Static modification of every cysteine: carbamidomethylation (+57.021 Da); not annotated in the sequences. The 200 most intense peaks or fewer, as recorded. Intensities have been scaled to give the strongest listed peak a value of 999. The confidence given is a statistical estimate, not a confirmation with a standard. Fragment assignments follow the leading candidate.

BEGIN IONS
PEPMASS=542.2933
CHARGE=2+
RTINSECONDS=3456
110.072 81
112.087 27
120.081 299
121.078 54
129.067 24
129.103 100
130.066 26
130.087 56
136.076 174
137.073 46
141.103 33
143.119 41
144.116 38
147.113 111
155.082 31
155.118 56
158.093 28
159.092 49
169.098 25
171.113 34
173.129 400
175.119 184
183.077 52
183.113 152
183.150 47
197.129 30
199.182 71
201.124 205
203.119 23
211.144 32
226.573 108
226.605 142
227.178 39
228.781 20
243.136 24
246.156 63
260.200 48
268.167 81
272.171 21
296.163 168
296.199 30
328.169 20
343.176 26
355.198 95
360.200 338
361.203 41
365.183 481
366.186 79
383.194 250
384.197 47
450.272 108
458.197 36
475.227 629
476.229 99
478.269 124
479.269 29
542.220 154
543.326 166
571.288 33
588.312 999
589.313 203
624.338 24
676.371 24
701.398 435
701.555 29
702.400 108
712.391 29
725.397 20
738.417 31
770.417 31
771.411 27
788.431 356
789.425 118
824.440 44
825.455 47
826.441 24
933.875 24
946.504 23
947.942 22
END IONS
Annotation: y_1 = 175.119, y_2 = 246.156, y_3 = 360.200, y_4 = 475.227, y_5 = 588.312, y_6 = 701.398, y_7 = 788.431, b_2 = 183.077, b_3 = 296.163, b_4 = 383.194, y_1-NH3 = 158.093, y_3-NH3 = 343.176, y_4-NH3 = 458.197, y_5-NH3 = 571.288, y_7-H2O = 770.417, b_4-H2O = 365.183, b_5-H2O = 478.269, a_2 = 155.082, a_3 = 268.167, a_4 = 355.198, LS-CO internal = 173.129, LS-H2O internal = 183.113, LI-CO internal = 199.182, LS internal = 201.124, LI internal = 227.178, imm. R-NH3 = 112.087, y_3+i = 361.203, b_4-H2O+i = 366.186, b_4+i = 384.197, y_4+i = 476.229, b_5-H2O+i = 479.269, y_5+i = 589.313, y_6+i = 702.400
Assignment: [-17.0265]-QALSLIDNAR, 0.99
Monoisotopic mass: 1082.5720 Da; Error: +0.0 ppm; Share of listed intensity explained: 69%; Cleavages seen: 8 of 9; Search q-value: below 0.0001; Stretches of unproven order: Q1-A2

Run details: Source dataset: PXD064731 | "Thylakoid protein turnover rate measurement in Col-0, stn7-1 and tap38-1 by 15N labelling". Sampled organism(s): Arabidopsis thaliana. Conditions of this sample: strain: Col-0; genotype: wild type; treatment: 15N metabolic labelling. The proteins underwent trypsin digestion. Which instrument and fragmentation? Orbitrap Exploris 240 and HCD.